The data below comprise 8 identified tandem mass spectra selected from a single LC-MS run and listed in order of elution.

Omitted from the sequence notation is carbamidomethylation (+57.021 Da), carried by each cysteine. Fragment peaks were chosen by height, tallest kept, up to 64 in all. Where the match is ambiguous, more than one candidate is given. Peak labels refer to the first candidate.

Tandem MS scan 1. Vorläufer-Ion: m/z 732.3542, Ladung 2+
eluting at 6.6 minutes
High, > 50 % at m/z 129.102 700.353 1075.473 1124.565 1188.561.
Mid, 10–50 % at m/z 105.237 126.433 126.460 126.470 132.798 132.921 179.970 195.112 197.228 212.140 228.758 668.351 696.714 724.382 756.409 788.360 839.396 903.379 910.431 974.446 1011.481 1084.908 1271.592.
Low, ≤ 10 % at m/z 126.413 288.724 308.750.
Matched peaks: 788.360 y6; 974.446 y8; 1075.473 y9; 1188.561 y10; 839.396 y7-64; 1011.481 y9-64; 1124.565 y10-64; 212.140 b2-64; 1271.592 b11-18; 700.353 precursor-64^2
Sequences that fit:
* KM[Oxidation]LTADEHLM[Oxidation]SR, probability 0.90
Chemical formula: C59H102N18O21S2; Calculated monoisotopic mass: 1462.6908 Da; Precursor mass error: +2.1 ppm; Backbone bonds with an ion: 4 of 11

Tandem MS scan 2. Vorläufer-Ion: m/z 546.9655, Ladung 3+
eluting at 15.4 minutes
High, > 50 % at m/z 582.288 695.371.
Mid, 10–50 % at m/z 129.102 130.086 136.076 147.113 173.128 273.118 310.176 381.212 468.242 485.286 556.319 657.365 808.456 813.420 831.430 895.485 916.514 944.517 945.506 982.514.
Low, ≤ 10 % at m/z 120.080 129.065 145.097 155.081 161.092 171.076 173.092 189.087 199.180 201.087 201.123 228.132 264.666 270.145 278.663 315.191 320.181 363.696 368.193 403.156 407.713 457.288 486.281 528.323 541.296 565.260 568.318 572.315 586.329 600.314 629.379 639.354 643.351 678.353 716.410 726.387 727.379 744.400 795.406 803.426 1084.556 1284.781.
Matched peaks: 147.113 y1; 310.176 y2; 381.212 y3; 468.242 y4; 582.288 y5; 695.371 y6; 808.456 y7; 895.485 y8; 982.514 y9; 485.286 b4; 556.319 b5; 278.663 b5^2; 657.365 b6; 744.400 b7; 831.430 b8; 944.517 b9; 586.329 b11^2; 129.102 y1-18; 130.086 y1-17; 565.260 y5-17; 639.354 b6-18; 320.181 b6-18^2; 726.387 b7-18; 727.379 b7-17; 363.696 b7-18^2; 813.420 b8-18; 457.288 a4; 528.323 a5; 916.514 a9; 145.097 internal-AT-28; 155.081 internal-AT-18; 161.092 internal-TS-28; 171.076 internal-TS-18; 173.092 internal-AT; 173.128 internal-SL-28; 189.087 internal-TS; 201.087 internal-AE; 201.123 internal-SL; 228.132 internal-IN; 273.118 internal-NSA; 136.076 immonium Y
Sequences that fit:
* RKAEATSSLINSAYK, probability 0.99
Chemical formula: C70H119N21O24; Calculated monoisotopic mass: 1637.8737 Da; Precursor mass error: +0.6 ppm; Backbone bonds with an ion: 11 of 14

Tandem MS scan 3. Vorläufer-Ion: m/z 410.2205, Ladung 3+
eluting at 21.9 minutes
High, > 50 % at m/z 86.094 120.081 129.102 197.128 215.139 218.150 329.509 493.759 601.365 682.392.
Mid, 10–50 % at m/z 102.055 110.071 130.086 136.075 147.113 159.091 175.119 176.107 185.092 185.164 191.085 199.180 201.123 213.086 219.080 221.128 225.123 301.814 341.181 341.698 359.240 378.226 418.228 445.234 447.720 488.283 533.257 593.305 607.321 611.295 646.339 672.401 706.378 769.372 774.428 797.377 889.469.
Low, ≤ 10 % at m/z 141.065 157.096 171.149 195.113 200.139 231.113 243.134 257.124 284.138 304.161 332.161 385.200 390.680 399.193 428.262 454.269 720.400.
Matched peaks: 147.113 y1; 218.150 y2; 418.228 y4; 533.257 y5; 646.339 y6; 774.428 y7; 889.469 y8; 445.234 y8^2; 493.759 y9^2; 329.509 y9^3; 243.134 b2; 129.102 y1-18; 130.086 y1-17; 200.139 y2-18; 201.123 y2-17; 225.123 b2-18; 102.055 a1; 215.139 a2; 341.181 internal-PDK; 454.269 internal-LPDK; 86.094 immonium L/I
Sequences that fit:
* ELPDKLDAEAK, probability 0.99
Chemical formula: C53H89N13O20; Calculated monoisotopic mass: 1227.6347 Da; Precursor mass error: +4.1 ppm; Backbone bonds with an ion: 8 of 10

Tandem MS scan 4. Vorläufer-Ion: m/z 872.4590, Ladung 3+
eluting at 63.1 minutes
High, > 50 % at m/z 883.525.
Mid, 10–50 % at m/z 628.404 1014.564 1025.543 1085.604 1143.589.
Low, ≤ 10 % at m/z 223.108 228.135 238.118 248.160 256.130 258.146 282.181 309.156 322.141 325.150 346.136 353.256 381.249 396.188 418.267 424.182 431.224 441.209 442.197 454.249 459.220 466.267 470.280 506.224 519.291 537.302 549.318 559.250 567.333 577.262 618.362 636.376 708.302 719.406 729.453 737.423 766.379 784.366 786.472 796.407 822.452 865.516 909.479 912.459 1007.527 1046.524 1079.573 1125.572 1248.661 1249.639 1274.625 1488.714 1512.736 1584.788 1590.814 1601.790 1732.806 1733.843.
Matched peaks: 248.160 y2; 418.267 y4; 628.404 y6; 729.453 y7; 786.472 y8; 883.525 y9; 1014.564 y10; 1085.604 y11; 1248.661 y12; 1590.814 y16; 258.146 b3; 459.220 b5; 784.366 b8; 912.459 b9; 1025.543 b10; 1601.790 b16; 865.516 y9-18; 441.209 b5-18; 442.197 b5-17; 1007.527 b10-18; 1512.736 b15-18; 1584.788 b16-17; 431.224 a5; 238.118 internal-PGT-18; 256.130 internal-PGT; 282.181 internal-PIA; 309.156 internal-NPP; 322.141 internal-SYA; 346.136 internal-GSSN; 381.249 internal-PIAV; 396.188 internal-SNPP; 454.249 internal-PPMK; 466.267 internal-PGTPI; 470.280 internal-PMKI; 506.224 internal-PGTSY; 537.302 internal-PGTPIA; 567.333 internal-PPMKI; 577.262 internal-PGTSYA
Sequences that fit:
* IGSSNPPMKIPGTSYAMPGTPIAVTK, probability 0.99
Chemical formula: C116H191N29O35S2; Calculated monoisotopic mass: 2614.3499 Da; Precursor mass error: +2.0 ppm; Backbone bonds with an ion: 14 of 25

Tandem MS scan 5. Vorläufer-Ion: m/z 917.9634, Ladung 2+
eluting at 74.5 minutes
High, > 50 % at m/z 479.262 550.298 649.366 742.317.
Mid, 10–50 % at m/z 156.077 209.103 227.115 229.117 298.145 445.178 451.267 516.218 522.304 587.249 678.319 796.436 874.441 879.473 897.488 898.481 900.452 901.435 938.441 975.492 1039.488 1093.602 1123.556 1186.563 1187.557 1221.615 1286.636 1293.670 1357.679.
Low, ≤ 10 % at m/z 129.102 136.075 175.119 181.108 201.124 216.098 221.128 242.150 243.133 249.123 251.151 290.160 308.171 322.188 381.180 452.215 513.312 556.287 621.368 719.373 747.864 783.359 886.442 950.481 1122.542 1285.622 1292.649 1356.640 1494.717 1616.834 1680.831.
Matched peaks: 156.077 y1; 227.115 y2; 516.218 y5; 742.317 y7; 938.441 y9; 1039.488 y10; 1186.563 y11; 1285.622 y12; 229.117 b2; 479.262 b4; 550.298 b5; 649.366 b6; 796.436 b7; 897.488 b8; 1093.602 b10; 209.103 y2-18; 678.319 y7-64; 874.441 y9-64; 975.492 y10-64; 879.473 b8-18; 201.124 a2; 451.267 a4; 522.304 a5; 621.368 a6; 221.128 internal-FT-28; 249.123 internal-FT; 251.151 internal-LH; 308.171 internal-HAV; 322.188 internal-LHA; 445.178 internal-PEAM[Oxidation]; 587.249 internal-PEAM[Oxidation]AA
Sequences that fit:
* DLLHAVFTPVPEAM[Oxidation]AAH, probability 0.99
Chemical formula: C83H127N21O24S; Calculated monoisotopic mass: 1833.9084 Da; Precursor mass error: +2.1 ppm; Backbone bonds with an ion: 10 of 16

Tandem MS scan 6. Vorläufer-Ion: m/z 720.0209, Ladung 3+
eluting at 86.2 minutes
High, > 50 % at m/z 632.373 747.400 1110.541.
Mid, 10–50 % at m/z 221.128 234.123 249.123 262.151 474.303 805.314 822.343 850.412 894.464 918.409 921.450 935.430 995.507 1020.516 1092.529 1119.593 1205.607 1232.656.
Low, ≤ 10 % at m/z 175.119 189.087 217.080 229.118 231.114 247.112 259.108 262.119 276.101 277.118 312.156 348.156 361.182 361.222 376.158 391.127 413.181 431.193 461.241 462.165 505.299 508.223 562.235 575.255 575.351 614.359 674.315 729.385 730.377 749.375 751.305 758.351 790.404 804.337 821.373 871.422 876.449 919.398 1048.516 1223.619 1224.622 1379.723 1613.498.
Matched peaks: 175.119 y1; 262.151 y2; 361.222 y3; 474.303 y4; 575.351 y5; 632.373 y6; 747.400 y7; 894.464 y8; 995.507 y9; 1110.541 y10; 1223.619 y11; 262.119 b2; 361.182 b3; 508.223 b4; 751.305 b6; 822.343 b7; 935.430 b8; 1048.516 b9; 614.359 y6-18; 729.385 y7-18; 730.377 y7-17; 876.449 y8-18; 1092.529 y10-18; 1205.607 y11-18; 758.351 b7-64; 804.337 b7-18; 805.314 b7-17; 918.409 b8-17; 234.123 a2; 189.087 internal-DT-28; 217.080 internal-DT; 221.128 internal-TF-28; 229.118 internal-LD; 231.114 internal-TF-18; 247.112 internal-VM[Oxidation]; 249.123 internal-TF; 276.101 internal-M[Oxidation]Q; 391.127 internal-M[Oxidation]QD; 462.165 internal-M[Oxidation]QDA; 1224.622 y11 iso1
Sequences that fit:
* NFVM[Oxidation]QDALLDTFDGTLVSR, probability 0.99
Chemical formula: C94H148N24O32S; Calculated monoisotopic mass: 2157.0412 Da; Precursor mass error: -0.2 ppm; Backbone bonds with an ion: 16 of 18
Another precursor seems to contribute: EFATMAEFIVVATEDTEKK [z=3] - 277.118 b2; 348.156 b3; 505.299 y4; 850.412 y7; 921.450 y8; 1020.516 y9; 1119.593 y10

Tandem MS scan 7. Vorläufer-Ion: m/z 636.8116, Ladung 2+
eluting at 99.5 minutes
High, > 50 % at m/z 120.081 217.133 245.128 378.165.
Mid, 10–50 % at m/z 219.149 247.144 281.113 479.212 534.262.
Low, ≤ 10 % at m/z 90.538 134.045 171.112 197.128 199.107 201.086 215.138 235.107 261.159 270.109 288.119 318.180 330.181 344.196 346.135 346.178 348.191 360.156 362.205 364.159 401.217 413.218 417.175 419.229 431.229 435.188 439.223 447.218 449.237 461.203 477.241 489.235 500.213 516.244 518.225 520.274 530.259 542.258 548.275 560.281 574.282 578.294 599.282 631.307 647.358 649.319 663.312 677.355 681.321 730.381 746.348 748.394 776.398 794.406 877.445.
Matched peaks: 134.045 y1; 281.113 y2; 378.165 y3; 479.212 y4; 247.144 b2; 318.180 b3; 447.218 b4; 681.321 b6; 794.406 b7; 360.156 y3-18; 461.203 y4-18; 574.282 y5-18; 516.244 b5-18; 663.312 b6-18; 776.398 b7-18; 877.445 b8-18; 219.149 a2; 419.229 a4; 171.112 internal-VA; 197.128 internal-LT-18; 199.107 internal-TP; 201.086 internal-AE; 215.138 internal-LT; 217.133 internal-PF-28; 235.107 internal-SF; 245.128 internal-PF; 261.159 internal-FL; 270.109 internal-AES-18; 288.119 internal-AES; 330.181 internal-SFL-18; 344.196 internal-FLT-18; 346.178 internal-TPF; 348.191 internal-SFL; 362.205 internal-FLT; 435.188 internal-AESF; 449.237 internal-SFLT; 120.081 immonium F
Sequences that fit:
* FVAESFLTPFD, probability 0.99
Chemical formula: C62H85N11O18; Calculated monoisotopic mass: 1271.6074 Da; Precursor mass error: +1.0 ppm; Backbone bonds with an ion: 8 of 10

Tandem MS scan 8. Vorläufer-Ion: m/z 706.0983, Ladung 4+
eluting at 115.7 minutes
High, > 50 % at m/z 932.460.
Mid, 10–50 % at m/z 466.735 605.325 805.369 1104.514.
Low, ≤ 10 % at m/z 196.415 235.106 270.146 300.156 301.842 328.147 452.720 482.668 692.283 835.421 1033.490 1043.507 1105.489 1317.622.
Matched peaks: 605.325 y7; 835.421 y9; 932.460 y10; 466.735 y10^2; 1317.622 y14; 235.106 b2; 692.283 b7; 805.369 b8; 1033.490 b10; 1104.514 b11; 1043.507 y11-17; 300.156 internal-ADI; 328.147 internal-PET
Sequences that fit:
* YAGDVADIVEALSSLADAQPETGSGSGLK, probability 0.90
Chemical formula: C120H193N31O47; Calculated monoisotopic mass: 2820.3665 Da; Precursor mass error: -0.9 ppm; Backbone bonds with an ion: 9 of 28

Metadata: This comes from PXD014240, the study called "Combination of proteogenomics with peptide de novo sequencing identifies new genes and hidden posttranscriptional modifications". Sample: Sordaria macrospora. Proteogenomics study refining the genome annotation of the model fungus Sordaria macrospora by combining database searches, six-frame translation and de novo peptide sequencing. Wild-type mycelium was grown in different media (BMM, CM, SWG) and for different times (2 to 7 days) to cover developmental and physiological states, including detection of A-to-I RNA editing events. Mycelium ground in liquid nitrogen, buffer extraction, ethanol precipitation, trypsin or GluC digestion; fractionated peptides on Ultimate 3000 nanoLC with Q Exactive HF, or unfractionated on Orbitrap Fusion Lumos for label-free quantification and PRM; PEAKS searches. Recorded for this sample: strain: R19027 (wild type); genotype: wild type; genome: PRJNA391581; material: mycelium; time: 7 days; medium: BMM liquid medium; method: trypsin digestion, pH 8. The proteins had been digested by trypsin.